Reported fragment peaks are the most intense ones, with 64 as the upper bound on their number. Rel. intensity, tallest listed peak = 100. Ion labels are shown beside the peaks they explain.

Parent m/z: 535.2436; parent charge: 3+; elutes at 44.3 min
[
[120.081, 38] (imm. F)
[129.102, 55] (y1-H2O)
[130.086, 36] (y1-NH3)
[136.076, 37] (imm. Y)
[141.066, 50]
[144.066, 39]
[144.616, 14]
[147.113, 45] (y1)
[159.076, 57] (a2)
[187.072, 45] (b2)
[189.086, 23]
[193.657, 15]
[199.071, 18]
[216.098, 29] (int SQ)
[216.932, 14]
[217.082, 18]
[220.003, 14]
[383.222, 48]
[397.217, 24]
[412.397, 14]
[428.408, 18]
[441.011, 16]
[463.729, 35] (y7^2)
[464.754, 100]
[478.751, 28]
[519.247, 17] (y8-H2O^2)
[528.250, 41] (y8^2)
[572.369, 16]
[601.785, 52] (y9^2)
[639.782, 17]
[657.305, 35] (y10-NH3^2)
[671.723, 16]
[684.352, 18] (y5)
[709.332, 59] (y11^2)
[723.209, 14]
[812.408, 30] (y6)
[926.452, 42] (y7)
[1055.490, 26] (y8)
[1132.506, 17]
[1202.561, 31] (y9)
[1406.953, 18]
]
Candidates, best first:
- ADSQFENQMRSYK	very strong
Chemical formula: C67H102N20O24S; Calculated monoisotopic mass: 1602.7097 Da; Mass error: -0.4 ppm; Cleavages seen: 7 of 12; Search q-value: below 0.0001; From protein: Conserved oligomeric Golgi complex subunit 8 (LOC113498439, A0A7E5W0T4); Organism: Trichoplusia ni

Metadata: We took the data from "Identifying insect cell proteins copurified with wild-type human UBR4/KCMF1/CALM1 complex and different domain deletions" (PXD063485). This sample is of Trichoplusia ni origin. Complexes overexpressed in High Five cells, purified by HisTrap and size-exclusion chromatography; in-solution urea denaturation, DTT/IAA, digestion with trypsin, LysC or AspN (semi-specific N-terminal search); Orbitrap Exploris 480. Sample details: strain: High Five cells; material: purified recombinant human UBR4/KCMF1/CALM1 complex with copurified insect proteins; extract: HisTrap affinity and size-exclusion purification. The protease here was trypsin. Instrument = Orbitrap Exploris 480; fragmentation = HCD.